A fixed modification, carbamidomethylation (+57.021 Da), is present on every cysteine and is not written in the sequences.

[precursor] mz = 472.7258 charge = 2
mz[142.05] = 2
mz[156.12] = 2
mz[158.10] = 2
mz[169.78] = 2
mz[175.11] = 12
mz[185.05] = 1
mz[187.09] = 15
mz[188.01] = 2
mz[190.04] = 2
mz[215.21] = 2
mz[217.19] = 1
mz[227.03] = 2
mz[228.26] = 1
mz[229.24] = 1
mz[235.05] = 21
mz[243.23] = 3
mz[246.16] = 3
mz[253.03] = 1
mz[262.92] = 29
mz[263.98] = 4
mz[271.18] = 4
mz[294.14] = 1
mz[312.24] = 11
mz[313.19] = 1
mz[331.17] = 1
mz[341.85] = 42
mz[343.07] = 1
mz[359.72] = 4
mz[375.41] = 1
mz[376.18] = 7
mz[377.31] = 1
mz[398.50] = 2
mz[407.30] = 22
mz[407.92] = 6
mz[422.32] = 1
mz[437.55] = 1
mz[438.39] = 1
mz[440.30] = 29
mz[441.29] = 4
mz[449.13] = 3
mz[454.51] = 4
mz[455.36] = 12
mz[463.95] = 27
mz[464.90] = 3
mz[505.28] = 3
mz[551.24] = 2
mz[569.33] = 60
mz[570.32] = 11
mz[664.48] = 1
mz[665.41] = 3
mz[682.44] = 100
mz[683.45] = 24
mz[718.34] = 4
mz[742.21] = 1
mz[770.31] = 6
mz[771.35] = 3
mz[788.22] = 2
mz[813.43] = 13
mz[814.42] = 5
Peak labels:
y1 +R	175.11
y2 +H	312.24
y3 +Q	440.30
y4 +E	569.33
y5 +I	682.44
y5++	341.85
y6 +M	813.43
y6++	407.30
b2 +MM	262.92
b3 +I	376.18
b4 +E	505.28
b6 +QH	770.31
y5-NH3	665.41
a2	235.05
prec-H2O++	463.95
b3 isotope	377.31
y3 isotope	441.29
y4 isotope	570.32
y5 isotope	683.45
b6 isotope	771.35
y6 isotope	814.42
ID: MMIEQHR
Estimated confidence: 99%
Modified residues: none; Precursor mass error: +0.3 ppm; Explained intensity: 81%; Bond coverage: 6 of 6; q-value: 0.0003; Precursor neutral mass: 943.437 Da; Order not shown by the fragments: none

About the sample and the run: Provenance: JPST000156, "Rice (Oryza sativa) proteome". Sample origin: Oryza sativa. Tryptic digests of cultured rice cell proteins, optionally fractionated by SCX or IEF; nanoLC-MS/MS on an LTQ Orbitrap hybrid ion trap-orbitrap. enzyme=trypsin. The instrument was LTQ Orbitrap. Fragments were measured at unit resolution, so match them within 0.5 m/z.